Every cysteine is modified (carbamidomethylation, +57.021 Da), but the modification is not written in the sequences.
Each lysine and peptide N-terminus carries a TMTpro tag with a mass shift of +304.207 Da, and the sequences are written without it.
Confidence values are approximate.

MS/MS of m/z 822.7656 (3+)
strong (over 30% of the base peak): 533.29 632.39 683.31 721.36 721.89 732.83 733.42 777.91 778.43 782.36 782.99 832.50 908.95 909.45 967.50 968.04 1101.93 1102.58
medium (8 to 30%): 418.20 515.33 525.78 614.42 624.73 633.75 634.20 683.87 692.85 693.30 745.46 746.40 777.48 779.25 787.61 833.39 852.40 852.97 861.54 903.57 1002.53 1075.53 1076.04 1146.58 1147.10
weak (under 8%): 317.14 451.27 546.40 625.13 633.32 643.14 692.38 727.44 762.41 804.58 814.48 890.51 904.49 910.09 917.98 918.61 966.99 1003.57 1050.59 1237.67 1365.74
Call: AAVDTQCSEVVVASLVDTAAR
Est. probability: 99%
Backbone bonds with an ion: 14 of 20
Source protein: Signal transduction response regulator / Tetratricopeptide repeat-containing protein (KY5_3854c, A0A291QB55)
Species: Streptomyces formicae
Order not fixed by the main ion series: A1-V3, D4-T5, S8-V10
Peak assignments: 317.14: y3, 418.20: y4, 515.33: y5-H2O, 525.78: b7++, 533.29: y5, 546.40: b3, 614.42: y6-H2O, 632.39: y6, 633.32: y6 isotope, 683.31: b10++, 727.44: y7-H2O, 732.83: b11++, 745.46: y7, 746.40: y7 isotope, 762.41: b5, 782.36: b12++, 814.48: y8-H2O, 832.50: y8, 833.39: y8 isotope, 861.54: b14++, 890.51: b6, 903.57: y9, 904.49: y9 isotope, 908.95: b15-H2O++, 917.98: b15++, 967.50: b16++, 1002.53: y10, 1003.57: y10 isotope, 1050.59: b7, 1075.53: b18++, 1146.58: b20++, 1365.74: b10

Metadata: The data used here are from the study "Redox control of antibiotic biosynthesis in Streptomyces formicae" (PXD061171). Source species: Streptomyces formicae. The sample: material: whole-cell biomass; medium: SFM agar; time: 5 days growth. Enzyme: trypsin. Note that the data were acquired on Orbitrap Eclipse with CID fragmentation. Fragment tolerance: 0.5 m/z.